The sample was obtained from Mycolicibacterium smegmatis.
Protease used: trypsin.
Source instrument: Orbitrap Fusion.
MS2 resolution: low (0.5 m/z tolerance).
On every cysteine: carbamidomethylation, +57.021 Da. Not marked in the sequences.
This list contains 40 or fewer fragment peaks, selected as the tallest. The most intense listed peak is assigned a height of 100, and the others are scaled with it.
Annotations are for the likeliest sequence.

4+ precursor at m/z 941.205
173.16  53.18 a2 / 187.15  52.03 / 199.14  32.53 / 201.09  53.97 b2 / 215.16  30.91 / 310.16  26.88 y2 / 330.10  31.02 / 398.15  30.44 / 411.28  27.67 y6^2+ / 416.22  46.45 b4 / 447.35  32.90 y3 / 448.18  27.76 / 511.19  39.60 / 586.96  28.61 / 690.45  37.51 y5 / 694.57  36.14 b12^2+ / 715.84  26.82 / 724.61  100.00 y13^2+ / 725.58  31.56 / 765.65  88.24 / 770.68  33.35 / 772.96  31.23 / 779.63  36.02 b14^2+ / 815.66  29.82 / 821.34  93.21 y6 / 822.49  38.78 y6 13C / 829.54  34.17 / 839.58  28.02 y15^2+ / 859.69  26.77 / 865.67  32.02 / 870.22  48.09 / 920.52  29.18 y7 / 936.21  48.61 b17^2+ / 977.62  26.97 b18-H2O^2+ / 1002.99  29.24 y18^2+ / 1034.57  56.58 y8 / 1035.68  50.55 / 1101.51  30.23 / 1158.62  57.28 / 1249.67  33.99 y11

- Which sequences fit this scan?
  1. AENTIKWDKDADGIVTLTLDDPTGSANVMNEHYK | firm, 99%

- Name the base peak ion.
  m/z 724.61 is due to y13^2+, that is, the last 13 residues (PTGSANVMNEHYK), charge 2+.